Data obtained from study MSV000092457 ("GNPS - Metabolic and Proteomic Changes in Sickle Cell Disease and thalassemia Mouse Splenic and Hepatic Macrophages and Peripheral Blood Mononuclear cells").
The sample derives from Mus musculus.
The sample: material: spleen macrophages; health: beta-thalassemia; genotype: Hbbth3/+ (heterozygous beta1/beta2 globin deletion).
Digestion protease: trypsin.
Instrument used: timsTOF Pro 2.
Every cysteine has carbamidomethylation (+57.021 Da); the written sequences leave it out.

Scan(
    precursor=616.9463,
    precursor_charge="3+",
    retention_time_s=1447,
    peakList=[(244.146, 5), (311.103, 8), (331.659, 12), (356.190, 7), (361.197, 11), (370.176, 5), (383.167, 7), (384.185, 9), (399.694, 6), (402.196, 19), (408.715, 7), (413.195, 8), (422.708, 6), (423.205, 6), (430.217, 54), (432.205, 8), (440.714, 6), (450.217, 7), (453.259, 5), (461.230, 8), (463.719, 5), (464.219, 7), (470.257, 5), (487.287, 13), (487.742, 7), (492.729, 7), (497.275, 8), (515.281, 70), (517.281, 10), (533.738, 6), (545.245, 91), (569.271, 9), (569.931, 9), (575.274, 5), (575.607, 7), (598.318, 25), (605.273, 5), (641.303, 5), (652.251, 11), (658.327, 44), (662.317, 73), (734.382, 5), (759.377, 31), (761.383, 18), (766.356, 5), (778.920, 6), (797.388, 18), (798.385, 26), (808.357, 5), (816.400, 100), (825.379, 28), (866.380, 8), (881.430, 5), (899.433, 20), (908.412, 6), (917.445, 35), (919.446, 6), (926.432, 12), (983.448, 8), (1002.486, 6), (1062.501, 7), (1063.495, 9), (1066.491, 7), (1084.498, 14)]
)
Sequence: KGTDIM(ox)YTGTLDCW(ox)R
Posterior probability: 0.60
Neutral mass: 1847.817 Da
Ions assigned:
652.25 y4
383.17 y5++
866.38 y6
402.20 b4
515.28 b5
662.32 b6
331.66 b6++
825.38 b7
413.20 b7++
926.43 b8
463.72 b8++
983.45 b9
1084.50 b10
384.19 b4-H2O
497.28 b5-H2O
598.32 b6-CH4SO
761.38 b7-CH4SO
808.36 b7-NH3
908.41 b8-H2O
919.45 b9-CH4SO
1066.49 b10-H2O
533.74 b10-H2O++
487.29 a5
797.39 a7